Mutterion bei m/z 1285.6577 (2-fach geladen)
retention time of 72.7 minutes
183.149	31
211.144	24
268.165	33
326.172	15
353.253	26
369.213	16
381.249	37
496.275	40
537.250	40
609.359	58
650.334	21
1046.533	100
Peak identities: 537.250: y_5; 650.334: y_6; 1046.533: y_10; 326.172: b_3; 496.275: b_5; 609.359: b_6; 183.149: internal-PL-CO; 211.144: internal-PL; 268.165: internal-PLG; 381.249: internal-PLGI
Best candidate: LDPLGILDADLDSSVPADIISSTDK
Certainty: highly likely, 90%
Mods: none
Formula: C111H184N26O43
Theoretical neutral mass: 2569.3011 Da
Precursor error: -0.1 ppm
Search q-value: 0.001
Source protein: 2-oxoglutarate dehydrogenase complex component E1 (Ogdh, Q60597)
Residues: 147-171
Species: Mus musculus
Neutral mass: 2569.301 Da
Specificity: one end was not made by the enzyme
Order taken from the database: L1-P3, L4-G5, L7-V15, P16-I19, S21-K25

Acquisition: Source species: Mus musculus. The sample was digested using trypsin. Spectra from Q Exactive HF, fragmentation method HCD.